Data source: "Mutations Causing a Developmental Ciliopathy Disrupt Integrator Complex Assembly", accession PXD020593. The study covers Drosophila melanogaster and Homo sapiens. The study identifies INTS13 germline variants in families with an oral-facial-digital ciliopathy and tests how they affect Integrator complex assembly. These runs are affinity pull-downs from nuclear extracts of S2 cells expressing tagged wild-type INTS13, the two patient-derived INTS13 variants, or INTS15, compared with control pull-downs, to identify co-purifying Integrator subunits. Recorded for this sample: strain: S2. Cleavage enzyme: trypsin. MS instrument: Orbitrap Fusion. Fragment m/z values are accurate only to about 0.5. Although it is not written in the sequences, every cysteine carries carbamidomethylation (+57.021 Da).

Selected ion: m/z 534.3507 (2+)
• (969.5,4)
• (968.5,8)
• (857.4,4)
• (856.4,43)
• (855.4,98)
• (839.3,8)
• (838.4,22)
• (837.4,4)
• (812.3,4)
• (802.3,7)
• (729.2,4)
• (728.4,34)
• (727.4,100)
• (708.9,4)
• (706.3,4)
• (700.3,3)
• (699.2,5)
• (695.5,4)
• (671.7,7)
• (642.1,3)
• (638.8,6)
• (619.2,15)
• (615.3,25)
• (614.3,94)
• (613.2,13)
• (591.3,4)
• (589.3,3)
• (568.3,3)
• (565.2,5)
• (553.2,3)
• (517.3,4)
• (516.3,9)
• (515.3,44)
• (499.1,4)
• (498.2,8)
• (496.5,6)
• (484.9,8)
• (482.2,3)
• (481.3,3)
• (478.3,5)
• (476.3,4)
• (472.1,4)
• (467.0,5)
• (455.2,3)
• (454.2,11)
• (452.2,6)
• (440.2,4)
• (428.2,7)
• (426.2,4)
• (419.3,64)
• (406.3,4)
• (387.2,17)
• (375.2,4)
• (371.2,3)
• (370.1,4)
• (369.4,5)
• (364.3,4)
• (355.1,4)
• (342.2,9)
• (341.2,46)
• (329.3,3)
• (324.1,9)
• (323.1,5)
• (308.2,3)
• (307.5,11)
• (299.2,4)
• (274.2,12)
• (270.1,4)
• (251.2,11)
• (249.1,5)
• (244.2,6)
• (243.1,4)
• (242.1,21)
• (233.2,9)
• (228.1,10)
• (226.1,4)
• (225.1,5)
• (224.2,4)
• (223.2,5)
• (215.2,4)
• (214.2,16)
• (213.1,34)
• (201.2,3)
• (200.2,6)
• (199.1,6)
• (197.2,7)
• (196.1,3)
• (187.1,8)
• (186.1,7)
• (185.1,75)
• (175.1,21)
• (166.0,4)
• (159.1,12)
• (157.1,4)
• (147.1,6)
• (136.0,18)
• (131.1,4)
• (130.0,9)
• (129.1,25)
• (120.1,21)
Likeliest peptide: VLQIVQLVR, probability 0.99
Calculated mass: 1066.6863 Da; Mass error: +0.5 ppm; Explained intensity: 57%; Bond coverage: 8 of 8; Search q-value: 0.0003; Neutral mass: 1066.687 Da; Order taken from the database: none
Annotation:
- y6, 727.4
- y7, 855.4
- y5, 614.3
- a2, 185.1
- b3, 341.2
- y4, 515.3
- y7 M+1, 856.4
- b2, 213.1
- y6 M+1, 728.4
- y5 M+1, 615.3
- y7-NH3, 838.4
- y1, 175.1
- y3, 387.2
- y2, 274.2
- b4, 454.2
- y4 M+1, 516.3
- b3-NH3, 324.1
- y4-NH3, 498.2
- y8, 968.5
- y7-NH3 M+1, 839.3
- b3-H2O, 323.1
- y1-H2O, 157.1
- y8 M+1, 969.5
- b4 M+1, 455.2